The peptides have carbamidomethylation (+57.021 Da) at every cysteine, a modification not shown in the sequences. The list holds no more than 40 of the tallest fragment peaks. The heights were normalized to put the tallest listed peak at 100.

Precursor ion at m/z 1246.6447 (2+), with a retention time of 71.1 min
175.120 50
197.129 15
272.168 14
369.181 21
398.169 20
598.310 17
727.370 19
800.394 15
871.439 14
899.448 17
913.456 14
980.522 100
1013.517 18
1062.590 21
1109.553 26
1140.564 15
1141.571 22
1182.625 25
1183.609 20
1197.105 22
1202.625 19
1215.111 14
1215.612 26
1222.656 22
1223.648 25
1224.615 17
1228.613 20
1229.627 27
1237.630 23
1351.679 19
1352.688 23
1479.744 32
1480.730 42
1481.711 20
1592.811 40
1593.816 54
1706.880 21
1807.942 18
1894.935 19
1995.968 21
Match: VPGDQTSTIIQ(+0.98)ELEPGVEYFIR (fairly high)
PTMs: deamidation on Q11
Error: +10.7 ppm
Intensity explained: 59%
Peak labels:
175.12,y1
197.13,b2
369.18,b4
398.17,internal PGDQ
727.37,y5
899.45,b9
980.52,y8
1109.55,y9
1141.57,b11
1197.11,y21²⁺
1222.66,y10
1223.65,y10 M+1
1237.63,precursor-H2O²⁺
1351.68,y11
1352.69,y11 M+1
1480.73,y12
1593.82,y13
1706.88,y14
1807.94,y15
1894.94,b18

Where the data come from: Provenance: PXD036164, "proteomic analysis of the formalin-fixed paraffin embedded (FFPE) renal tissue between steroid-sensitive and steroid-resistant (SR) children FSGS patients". Sample source (organism): Homo sapiens. Sample conditions: material: kidney biopsy, formalin-fixed paraffin-embedded; clinical group: focal segmental glomerulosclerosis (children). Proteins were cut into peptides with trypsin. Fragment spectra were generated by HCD and measured on Q Exactive HF.